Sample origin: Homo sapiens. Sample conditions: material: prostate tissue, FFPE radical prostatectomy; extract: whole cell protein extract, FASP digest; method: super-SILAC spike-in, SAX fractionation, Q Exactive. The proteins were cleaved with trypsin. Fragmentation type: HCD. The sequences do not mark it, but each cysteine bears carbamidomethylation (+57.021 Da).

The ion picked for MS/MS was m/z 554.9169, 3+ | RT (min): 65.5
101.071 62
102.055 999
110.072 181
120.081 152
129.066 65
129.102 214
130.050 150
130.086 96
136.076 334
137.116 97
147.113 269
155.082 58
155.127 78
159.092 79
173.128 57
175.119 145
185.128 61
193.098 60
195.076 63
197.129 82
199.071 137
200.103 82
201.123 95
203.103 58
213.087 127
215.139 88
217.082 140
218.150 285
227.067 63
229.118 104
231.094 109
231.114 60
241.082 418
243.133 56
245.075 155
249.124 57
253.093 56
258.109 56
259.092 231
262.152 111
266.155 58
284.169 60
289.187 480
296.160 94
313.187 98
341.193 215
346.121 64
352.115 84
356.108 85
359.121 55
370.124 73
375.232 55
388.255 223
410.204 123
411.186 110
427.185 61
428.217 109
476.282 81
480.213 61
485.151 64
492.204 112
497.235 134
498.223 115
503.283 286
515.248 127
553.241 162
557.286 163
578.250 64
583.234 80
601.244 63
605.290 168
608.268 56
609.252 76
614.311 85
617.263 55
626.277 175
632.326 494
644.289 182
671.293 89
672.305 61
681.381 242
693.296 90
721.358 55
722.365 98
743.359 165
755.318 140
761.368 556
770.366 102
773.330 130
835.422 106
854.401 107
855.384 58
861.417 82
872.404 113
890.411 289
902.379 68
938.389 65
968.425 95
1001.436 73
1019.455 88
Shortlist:
#1 QALDSEEEEEDVAAK: 0.99
Chemical formula: C67H107N17O32 | Error: +1.2 ppm | Explained intensity: 58% | From protein: Reticulophagy regulator 2 (RETREG2, Q8NC44) | Location: 381-395 | Organism: Homo sapiens | Observed mass: 1661.729 Da | Residues whose order the peaks leave open: Q1-A2
Fragment assignments: immonium E at 102.055 | y7 at 761.368 | y6 at 632.326 | y3 at 289.187 | int EE-H2O at 241.082 | y8 at 890.411 | y5 at 503.283 | y2 at 218.150 | y1 at 147.113 | int EE at 259.092 | y4 at 388.255 | y1-H2O at 129.102 | b6 at 644.289 | b6-H2O at 626.277 | y7-H2O at 743.359 | int ED at 245.075 | b7-H2O at 755.318 | int SE at 217.082 | int SE-H2O at 199.071 | b5-H2O at 497.235 | b7 at 773.330 | b5 at 515.248 | b4-H2O at 410.204 | b5-NH3 at 498.223 | y8-H2O at 872.404 | b4-NH3 at 411.186 | b4 at 428.217 | int LD at 229.118 | b3 at 313.187 | y1-NH3 at 130.086 | y2-NH3 at 201.123 | b3-NH3 at 296.160 | y9 at 1019.455 | y6-H2O at 614.311 | b2 at 200.103 | y9-H2O at 1001.436 | b8 at 902.379 | int ED-H2O at 227.067 | a1 at 101.071 | int AL at 185.128